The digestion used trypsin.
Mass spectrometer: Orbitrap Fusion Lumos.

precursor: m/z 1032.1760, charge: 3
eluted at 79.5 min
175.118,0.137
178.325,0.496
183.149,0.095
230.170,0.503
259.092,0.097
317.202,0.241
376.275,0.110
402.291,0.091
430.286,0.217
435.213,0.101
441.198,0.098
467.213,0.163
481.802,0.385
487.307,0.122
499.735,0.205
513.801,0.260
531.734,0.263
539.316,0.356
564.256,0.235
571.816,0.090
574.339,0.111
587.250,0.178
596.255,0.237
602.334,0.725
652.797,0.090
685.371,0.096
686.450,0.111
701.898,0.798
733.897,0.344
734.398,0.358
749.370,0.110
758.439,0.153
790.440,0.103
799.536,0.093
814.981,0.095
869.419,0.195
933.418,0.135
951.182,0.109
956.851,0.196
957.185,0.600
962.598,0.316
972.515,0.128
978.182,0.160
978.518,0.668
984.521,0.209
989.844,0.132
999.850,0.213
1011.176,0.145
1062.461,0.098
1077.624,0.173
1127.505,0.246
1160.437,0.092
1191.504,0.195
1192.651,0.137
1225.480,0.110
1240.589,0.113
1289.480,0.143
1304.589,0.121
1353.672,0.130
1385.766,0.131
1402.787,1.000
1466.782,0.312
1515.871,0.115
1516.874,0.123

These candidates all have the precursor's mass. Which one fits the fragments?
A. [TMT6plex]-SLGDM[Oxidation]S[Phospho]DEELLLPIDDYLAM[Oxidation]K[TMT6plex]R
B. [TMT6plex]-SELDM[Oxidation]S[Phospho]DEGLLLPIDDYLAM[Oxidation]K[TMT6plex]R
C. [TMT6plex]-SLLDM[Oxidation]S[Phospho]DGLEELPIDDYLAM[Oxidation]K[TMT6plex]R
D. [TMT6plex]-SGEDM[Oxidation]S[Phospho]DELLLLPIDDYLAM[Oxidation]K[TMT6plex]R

A, which is [TMT6plex]-SLGDM[Oxidation]S[Phospho]DEELLLPIDDYLAM[Oxidation]K[TMT6plex]R. The number of matched b and y ions is 13 for A, 8 for B, 8 for C and 8 for D.

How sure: near certain
Fragment annotation:
y1: 175.118
cleaved tag: 230.170
b1: 317.202
a2: 402.291
b2: 430.286
int(PIDD): 441.198
y6-CH4SO^2: 481.802
b3: 487.307
y6^2: 513.801
a4: 574.339
b4: 602.334
y9^2: 685.371
y4-CH4SO: 686.450
y10-CH4SO^2: 701.898
y10^2: 733.897
y10^2 iso1: 734.398
b5: 749.370
y11-CH4SO^2: 758.439
y11^2: 790.440
y5-CH4SO: 799.536
b7-H3PO4: 933.418
y6-CH4SO: 962.598
b8-H3PO4: 1062.461
y7-CH4SO: 1077.624
b8: 1160.437
b9-H3PO4: 1191.504
y8-CH4SO: 1192.651
b9-CH4SO: 1225.480
b9: 1289.480
y10-CH4SO: 1402.787
y10: 1466.782
y11-CH4SO: 1515.871
y11-CH4SO iso1: 1516.874